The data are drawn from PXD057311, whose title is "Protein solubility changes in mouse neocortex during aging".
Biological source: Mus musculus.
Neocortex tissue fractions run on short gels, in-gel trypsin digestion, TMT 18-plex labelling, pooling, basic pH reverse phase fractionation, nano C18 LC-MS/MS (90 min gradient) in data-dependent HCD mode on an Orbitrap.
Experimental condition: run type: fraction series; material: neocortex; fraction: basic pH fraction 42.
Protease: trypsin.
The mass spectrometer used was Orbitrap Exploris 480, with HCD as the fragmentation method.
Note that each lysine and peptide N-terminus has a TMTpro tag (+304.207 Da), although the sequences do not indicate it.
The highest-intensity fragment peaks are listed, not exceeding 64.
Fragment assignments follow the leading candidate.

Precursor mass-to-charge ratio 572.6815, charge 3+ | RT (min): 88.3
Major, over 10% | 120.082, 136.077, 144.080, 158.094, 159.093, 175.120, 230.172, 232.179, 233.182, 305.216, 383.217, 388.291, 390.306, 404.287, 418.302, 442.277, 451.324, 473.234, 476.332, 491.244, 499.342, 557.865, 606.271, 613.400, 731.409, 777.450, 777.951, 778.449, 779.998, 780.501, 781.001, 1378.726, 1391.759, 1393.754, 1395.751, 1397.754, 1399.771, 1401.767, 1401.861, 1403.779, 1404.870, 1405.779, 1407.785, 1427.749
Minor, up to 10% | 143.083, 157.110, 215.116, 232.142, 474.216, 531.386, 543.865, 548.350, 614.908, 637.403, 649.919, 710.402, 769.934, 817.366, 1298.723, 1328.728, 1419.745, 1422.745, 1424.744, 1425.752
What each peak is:
175.120 y1 +R
232.142 y2 +G
491.244 y4 +QM
606.271 y5 +D
1298.723 y8 +FKI
418.302 b1 +I
499.342 b3(2+) +FK
613.400 b5(2+) +ID
157.110 y1-H2O
158.094 y1-NH3
215.116 y2-NH3
473.234 y4-H2O
474.216 y4-NH3
390.306 a1
120.082 immonium F
305.216 intact tag
Peptide: IFKIDQMGR
Confidence: near certain, 99%
Mods: only the fixed ones
Elemental formula: C65[13C]14H132N16[15N]4O19S
Precursor error: +10.3 ppm
Intensity explained: 33%
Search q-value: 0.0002
Protein match: Growth hormone-inducible transmembrane protein (Ghitm, Q91VC9)
Precursor neutral mass: 1715.023 Da
Residues the ladder does not order: F2-K3, Q6-M7